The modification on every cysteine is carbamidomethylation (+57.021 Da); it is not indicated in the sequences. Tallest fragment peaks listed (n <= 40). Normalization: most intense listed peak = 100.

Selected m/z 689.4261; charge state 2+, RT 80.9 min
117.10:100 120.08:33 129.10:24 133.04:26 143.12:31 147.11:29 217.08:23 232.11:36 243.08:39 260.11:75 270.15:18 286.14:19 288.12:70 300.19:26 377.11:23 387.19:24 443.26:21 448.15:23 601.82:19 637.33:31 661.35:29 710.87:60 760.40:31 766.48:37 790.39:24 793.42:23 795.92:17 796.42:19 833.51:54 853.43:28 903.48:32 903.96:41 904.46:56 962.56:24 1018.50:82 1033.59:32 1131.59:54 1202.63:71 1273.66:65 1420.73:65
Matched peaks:
y1: 147.11
y5: 443.26
y8: 766.48
b3: 300.19
y1-H2O: 129.10
Candidate peptides: {"SVLIAQPILPGAAK": "90%"}
PTMs: none; Mass error: -1.1 ppm; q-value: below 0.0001; Precursor neutral mass: 1376.838 Da
Another precursor seems to contribute: VCTDAVFAAIDLEKEEGAK, 3+, precursor 689.34. Ions: b2 260.11, y6 661.35, y7 790.39, y8 903.48, y9 1018.50, y10 1131.59, y11 1202.63, y12 1273.66, y13 1420.73

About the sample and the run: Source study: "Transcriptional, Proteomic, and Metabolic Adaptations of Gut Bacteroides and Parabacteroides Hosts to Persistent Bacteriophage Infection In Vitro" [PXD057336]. Protease used: trypsin. MS/MS on Orbitrap Exploris 480, fragmentation by HCD.